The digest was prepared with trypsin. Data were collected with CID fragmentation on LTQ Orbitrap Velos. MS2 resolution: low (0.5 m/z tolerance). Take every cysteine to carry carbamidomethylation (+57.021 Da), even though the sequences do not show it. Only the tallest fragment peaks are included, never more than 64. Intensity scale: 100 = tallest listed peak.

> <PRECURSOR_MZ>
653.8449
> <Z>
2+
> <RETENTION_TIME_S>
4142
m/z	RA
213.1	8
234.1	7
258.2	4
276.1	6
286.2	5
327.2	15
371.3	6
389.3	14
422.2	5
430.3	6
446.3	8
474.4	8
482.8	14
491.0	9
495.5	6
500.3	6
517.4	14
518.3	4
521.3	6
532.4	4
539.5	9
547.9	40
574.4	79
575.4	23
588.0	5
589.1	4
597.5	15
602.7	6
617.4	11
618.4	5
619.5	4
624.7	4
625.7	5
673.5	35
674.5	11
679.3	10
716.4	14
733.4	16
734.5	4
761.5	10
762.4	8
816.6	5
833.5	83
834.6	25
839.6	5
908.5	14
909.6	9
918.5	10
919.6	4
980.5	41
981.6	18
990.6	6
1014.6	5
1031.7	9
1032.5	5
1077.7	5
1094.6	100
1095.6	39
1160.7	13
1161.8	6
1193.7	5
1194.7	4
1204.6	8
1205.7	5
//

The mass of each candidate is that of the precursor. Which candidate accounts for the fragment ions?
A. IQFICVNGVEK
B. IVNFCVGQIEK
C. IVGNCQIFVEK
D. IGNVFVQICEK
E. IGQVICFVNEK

Option B, IVNFCVGQIEK. Totals of matched b and y ions: 8 for A, 19 for B, 8 for C, 5 for D and 6 for E.

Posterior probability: 99%
Ion assignments:
b2 213.1
y2-H2O 258.2
y2 276.1
b3 327.2
y3-H2O 371.3
y3 389.3
a4 446.3
b4 474.4
y8^2 491.0
y4-NH3 500.3
y4 517.4
y4+i 518.3
y9^2 547.9
y5 574.4
y5+i 575.4
y10^2 597.5
b5-NH3 617.4
b5-NH3+i 618.4
y6 673.5
y6+i 674.5
b6-NH3 716.4
b6 733.4
b6+i 734.5
y7 833.5
y7+i 834.6
b8 918.5
b8+i 919.6
y8 980.5
y8+i 981.6
b9-NH3 1014.6
b9 1031.7
b9+i 1032.5
y9 1094.6
y9+i 1095.6
b10 1160.7
b10+i 1161.8
y10 1193.7
y10+i 1194.7